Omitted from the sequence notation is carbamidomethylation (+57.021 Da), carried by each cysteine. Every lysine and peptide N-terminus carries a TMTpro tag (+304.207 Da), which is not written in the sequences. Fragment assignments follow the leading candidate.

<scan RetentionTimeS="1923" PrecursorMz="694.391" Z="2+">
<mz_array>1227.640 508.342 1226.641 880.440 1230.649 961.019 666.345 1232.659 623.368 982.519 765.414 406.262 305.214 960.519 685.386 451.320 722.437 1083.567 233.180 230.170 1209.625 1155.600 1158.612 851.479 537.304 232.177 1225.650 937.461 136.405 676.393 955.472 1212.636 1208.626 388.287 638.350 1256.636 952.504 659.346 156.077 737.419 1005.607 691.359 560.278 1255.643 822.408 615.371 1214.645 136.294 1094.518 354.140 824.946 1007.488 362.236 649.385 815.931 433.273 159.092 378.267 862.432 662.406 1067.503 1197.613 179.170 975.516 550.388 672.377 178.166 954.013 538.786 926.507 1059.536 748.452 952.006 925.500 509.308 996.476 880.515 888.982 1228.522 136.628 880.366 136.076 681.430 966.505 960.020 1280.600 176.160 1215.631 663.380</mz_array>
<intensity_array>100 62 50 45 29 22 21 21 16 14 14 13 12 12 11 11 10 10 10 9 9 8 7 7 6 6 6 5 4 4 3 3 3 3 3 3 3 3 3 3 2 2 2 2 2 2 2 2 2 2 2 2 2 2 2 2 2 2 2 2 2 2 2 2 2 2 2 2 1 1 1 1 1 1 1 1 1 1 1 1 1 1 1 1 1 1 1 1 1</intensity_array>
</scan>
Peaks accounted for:
- y1, 451.320
- y2, 508.342
- y3, 623.368
- y4, 722.437
- y5, 851.479
- y6, 982.519
- b1, 406.262
- b2, 537.304
- b3, 666.345
- b4, 765.414
- b5, 880.440
- b6, 937.461
- b5-H2O, 862.432
- a1, 378.267
- a2, 509.308
- a3, 638.350
- a4, 737.419
- p-H2O^2+, 685.386
- whole tag, 305.214
Proposed peptide: TMEVDGK (confidence 0.99)
Modified residues: only the fixed ones
Molecular formula: C47[13C]14H104N10[15N]4O19S
Calculated mass: 1386.7674 Da
Bonds covered: 6 of 6

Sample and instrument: The sample material stems from Mus musculus. Recorded for this sample: extract: streptavidin-enriched biotinylated proteins; fraction: fraction 5. Proteolysis was carried out with trypsin. Precursors were fragmented using HCD.